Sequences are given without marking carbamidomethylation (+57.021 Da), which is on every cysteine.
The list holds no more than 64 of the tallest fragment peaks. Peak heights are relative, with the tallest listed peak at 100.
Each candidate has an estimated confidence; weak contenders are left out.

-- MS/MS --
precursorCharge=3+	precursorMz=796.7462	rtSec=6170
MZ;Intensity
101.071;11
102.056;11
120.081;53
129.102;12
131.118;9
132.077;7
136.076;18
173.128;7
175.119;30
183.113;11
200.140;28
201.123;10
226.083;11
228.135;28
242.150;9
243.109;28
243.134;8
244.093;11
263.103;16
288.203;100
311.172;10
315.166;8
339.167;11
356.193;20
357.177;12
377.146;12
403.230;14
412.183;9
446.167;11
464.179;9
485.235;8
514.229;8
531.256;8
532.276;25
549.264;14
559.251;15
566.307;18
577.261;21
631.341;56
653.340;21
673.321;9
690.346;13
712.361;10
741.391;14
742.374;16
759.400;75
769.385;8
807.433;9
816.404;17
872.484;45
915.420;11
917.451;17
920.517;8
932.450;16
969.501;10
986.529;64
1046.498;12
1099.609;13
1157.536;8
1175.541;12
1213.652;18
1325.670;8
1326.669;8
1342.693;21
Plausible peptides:
- FDNSLINQIENLNIQVEDIR via the M+1 peak (90%)
Modified residues: none; Formula: C103H167N29O36; Calculated monoisotopic mass: 2386.2129 Da; Explained intensity: 81%; Backbone bonds with an ion: 17 of 19; Measured neutral mass: 2387.217 Da (M+1 peak); Order not fixed by the main ion series: F1-D2, N7-Q8
Fragment matches: 288.203 y2, 759.400 y6, 986.529 y8, 631.341 y5, 120.081 imm F, 872.484 y7, 175.119 y1, 228.135 IN internal, 243.109 NQ internal, 200.140 IN-CO internal, 532.276 y4, 577.261 b5, 1342.693 y11, 356.193 INQ internal, 1213.652 y10, 932.450 b8, 263.103 b2, 742.374 y6-NH3, 559.251 b5-H2O, 741.391 y6-H2O, 403.230 y3, 549.264 a5, 1099.609 y9, 690.346 b6, 357.177 IEN internal, 377.146 b3, 339.167 IEN-H2O internal, 183.113 SL-H2O internal, 446.167 b4-H2O, 915.420 b8-NH3, 101.071 imm Q, 226.083 EN-H2O internal, 244.093 EN internal, 102.056 imm E, 201.123 SL internal, 969.501 y8-NH3, 242.150 QI internal, 464.179 b4, 673.321 b6-NH3, 1326.669 y11-NH3 iso1, 315.166 NSL internal, 243.134 IE internal, 1325.670 y11-NH3, 485.235 NQIE internal, 173.128 SL-CO internal

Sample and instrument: Biological source: Homo sapiens. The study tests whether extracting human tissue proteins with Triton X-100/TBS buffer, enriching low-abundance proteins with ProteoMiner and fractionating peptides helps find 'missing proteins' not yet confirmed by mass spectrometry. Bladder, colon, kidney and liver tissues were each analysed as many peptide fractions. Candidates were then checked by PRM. Sample conditions: material: kidney tissue; method: LC-MS/MS, Q Exactive HF. The sample was digested using trypsin. Ion dissociation was performed by HCD.